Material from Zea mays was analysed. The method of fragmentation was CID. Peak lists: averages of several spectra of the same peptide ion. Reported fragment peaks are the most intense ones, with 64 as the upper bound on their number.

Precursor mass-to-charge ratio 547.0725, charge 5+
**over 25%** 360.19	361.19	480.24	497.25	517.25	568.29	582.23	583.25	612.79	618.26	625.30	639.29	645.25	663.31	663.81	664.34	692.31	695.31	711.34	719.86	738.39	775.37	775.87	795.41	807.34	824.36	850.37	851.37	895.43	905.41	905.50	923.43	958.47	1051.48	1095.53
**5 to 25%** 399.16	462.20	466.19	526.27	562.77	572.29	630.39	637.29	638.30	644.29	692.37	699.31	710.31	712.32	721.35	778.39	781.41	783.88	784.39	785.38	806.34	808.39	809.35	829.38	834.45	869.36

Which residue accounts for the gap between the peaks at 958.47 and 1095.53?
The residue matching the gap of 137.06 is histidine (H), residue mass 137.06.

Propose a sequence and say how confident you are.
EIEISHWGNVQITEHYNIAHGGAR, probability 0.99

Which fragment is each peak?
360.19: y4
497.25: y5
568.29: y6
795.41: y8
958.47: y9
1095.53: y10
612.79: y11 2+
663.31: y12 2+
719.86: y13 2+
480.24: y13 3+
783.88: y14 2+
572.29: b5
895.43: b7
829.38: b22 3+
664.34: y7-NH3
778.39: y8-NH3
711.34: y13-NH3 2+
775.37: y14-NH3 2+
638.30: b11-H2O 2+
775.87: y14-NH3 2+ M+1
784.39: y14 2+ M+1

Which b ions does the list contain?
b5, b7 and b22.

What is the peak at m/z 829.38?
It is b22 3+ at m/z 829.38: the first 22 residues (EIEISHWGNVQITEHYNIAHGG), charge 3+.

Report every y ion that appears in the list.
y4, y5, y6, y8, y9, y10, y11, y12, y13 and y14.